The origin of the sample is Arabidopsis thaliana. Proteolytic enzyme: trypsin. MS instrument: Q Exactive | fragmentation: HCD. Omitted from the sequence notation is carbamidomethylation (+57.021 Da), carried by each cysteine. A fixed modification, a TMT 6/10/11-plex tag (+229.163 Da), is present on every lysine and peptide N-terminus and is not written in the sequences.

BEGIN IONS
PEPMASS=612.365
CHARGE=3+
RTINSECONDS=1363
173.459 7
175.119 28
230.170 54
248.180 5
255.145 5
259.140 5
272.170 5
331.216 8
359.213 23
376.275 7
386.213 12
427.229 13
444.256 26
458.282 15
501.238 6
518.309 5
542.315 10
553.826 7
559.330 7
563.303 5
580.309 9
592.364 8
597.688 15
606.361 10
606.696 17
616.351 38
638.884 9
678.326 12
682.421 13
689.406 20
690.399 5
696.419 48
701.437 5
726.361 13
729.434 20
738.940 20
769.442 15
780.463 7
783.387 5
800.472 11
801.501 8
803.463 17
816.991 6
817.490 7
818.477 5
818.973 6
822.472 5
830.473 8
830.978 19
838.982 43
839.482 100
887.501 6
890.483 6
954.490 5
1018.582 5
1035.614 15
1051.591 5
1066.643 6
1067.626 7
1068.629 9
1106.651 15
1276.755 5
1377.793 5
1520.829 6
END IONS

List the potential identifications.
EVTGIASFKPATR (0.99)

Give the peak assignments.
230.170 [intact tag]; 696.419 [b9++]; 616.351 [b4]; 175.119 [y1]; 444.256 [y4]; 359.213 [b1]; 729.434 [b5]; 689.406 [y11++]; 738.940 [y12++]; 606.696 [prec-H2O+++ iso1]; 1106.651 [y8]; 458.282 [b2]; 1035.614 [y7]; 427.229 [y4-NH3]; 800.472 [b6]; 606.361 [prec-H2O+++]; 638.884 [y10++]; 592.364 [internal SFK]; 331.216 [a1]; 559.330 [b3]; 553.826 [y8++]; 780.463 [b11++]; 887.501 [b7]; 1377.793 [y11]; 259.140 [y2-NH3]; 1018.582 [y7-NH3]; 518.309 [y7++]; 822.472 [b12-NH3++]; 701.437 [a5]; 1276.755 [y10]

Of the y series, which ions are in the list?
y1, y4, y7, y8, y10, y11 and y12.

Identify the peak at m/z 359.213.
For m/z 359.213, the assignment is b1: the first residue (E), charge 1+.

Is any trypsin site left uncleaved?
No, none.

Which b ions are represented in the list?
b1, b2, b3, b4, b5, b6, b7, b9 and b11.